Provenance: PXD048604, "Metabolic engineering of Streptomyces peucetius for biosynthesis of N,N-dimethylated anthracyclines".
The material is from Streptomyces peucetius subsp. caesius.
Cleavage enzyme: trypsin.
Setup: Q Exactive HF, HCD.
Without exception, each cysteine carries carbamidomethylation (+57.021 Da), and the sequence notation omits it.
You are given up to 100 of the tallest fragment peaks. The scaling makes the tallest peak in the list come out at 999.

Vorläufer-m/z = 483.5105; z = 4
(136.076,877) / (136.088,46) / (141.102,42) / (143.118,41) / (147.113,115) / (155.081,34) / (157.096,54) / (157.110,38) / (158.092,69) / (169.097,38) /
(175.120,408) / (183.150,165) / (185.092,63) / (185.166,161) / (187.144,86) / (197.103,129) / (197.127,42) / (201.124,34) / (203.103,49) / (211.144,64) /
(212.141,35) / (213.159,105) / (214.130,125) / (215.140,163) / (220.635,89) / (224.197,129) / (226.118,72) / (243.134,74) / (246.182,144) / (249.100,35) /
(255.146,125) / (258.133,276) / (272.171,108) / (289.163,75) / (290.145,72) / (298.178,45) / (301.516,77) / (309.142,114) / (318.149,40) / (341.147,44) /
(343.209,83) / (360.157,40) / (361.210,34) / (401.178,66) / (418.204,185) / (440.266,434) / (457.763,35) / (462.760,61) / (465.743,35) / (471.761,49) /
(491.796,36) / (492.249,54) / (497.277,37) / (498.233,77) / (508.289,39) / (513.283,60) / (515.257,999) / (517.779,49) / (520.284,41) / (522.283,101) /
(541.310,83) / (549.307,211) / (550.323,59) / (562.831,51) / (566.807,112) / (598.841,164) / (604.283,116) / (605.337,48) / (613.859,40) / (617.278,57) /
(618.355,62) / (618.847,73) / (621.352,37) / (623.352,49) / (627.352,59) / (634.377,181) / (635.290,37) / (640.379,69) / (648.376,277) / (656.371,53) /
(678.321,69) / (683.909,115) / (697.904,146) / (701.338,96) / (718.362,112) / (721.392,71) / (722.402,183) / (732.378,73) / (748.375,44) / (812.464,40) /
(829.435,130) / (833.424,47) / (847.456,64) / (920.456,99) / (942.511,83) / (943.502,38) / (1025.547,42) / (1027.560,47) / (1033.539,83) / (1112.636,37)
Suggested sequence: GRPEFNKLTPLYPQDR
Certainty: firm
Calculated monoisotopic mass: 1930.0061 Da
Explained intensity: 41%
Bond coverage: 10 of 15
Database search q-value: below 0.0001
Protein match: Transcription termination factor Rho (rho, A0ABY6IBZ3)
Protein's organism: Streptomyces peucetius
Observed mass: 1930.013 Da
Order not shown by the fragments: G1-R2, P3-N6, P10-L11
Peak labels:
Y immonium 136.076
y1-H2O 157.110
y1-NH3 158.092
y1 175.120
b2-NH3 197.103
b2 214.130
y4(2+) 258.133
y2 290.145
int PQD 341.147
y3-NH3 401.178
y3 418.204
b8-H2O(2+) 462.760
b8(2+) 471.761
y4-NH3 498.233
b9-H2O(2+) 513.283
y4 515.257
b9(2+) 522.283
b11-H2O(2+) 618.355
b11-NH3(2+) 618.847
b11(2+) 627.352
y5 678.321
b6 701.338
b7 829.435
b8 942.511
b9-H2O 1025.547